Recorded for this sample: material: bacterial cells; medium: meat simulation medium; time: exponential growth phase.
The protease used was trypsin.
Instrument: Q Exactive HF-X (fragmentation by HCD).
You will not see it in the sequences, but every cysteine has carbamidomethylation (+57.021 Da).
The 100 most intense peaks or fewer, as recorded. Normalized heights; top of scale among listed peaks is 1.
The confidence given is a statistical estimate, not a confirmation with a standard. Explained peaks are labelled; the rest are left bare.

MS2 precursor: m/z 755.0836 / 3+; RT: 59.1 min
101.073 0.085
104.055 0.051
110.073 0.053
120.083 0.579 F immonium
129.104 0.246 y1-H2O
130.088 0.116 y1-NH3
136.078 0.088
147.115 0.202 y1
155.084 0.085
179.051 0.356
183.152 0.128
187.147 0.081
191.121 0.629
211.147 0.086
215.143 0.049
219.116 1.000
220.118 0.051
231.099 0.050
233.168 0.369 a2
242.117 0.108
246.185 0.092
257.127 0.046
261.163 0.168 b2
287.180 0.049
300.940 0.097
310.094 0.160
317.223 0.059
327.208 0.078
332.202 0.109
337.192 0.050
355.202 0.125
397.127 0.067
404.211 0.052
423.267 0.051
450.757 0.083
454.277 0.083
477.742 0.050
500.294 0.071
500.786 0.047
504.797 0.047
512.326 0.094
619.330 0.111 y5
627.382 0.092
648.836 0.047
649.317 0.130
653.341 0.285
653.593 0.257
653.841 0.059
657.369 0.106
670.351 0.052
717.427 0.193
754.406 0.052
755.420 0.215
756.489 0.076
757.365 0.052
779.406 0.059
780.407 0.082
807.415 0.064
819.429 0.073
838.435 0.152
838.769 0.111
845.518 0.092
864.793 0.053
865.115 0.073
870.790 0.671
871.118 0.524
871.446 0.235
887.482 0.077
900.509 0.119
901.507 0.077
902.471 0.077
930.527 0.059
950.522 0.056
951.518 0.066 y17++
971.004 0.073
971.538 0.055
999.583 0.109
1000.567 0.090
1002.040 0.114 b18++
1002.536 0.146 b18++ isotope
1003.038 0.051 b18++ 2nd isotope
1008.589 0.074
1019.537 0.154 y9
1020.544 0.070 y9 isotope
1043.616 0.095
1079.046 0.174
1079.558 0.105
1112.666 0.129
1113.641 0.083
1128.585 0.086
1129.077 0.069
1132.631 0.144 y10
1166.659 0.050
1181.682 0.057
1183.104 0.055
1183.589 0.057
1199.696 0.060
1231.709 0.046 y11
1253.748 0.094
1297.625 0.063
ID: LFTEADIELVLGTNKPNFNK (confidence 0.90)
Molecular formula: C103H163N25O32 | Calculated mass: 2262.1896 Da | Share of listed intensity explained: 20% | Bond coverage: 8 of 19 | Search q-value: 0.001 | Observed mass: 2262.229 Da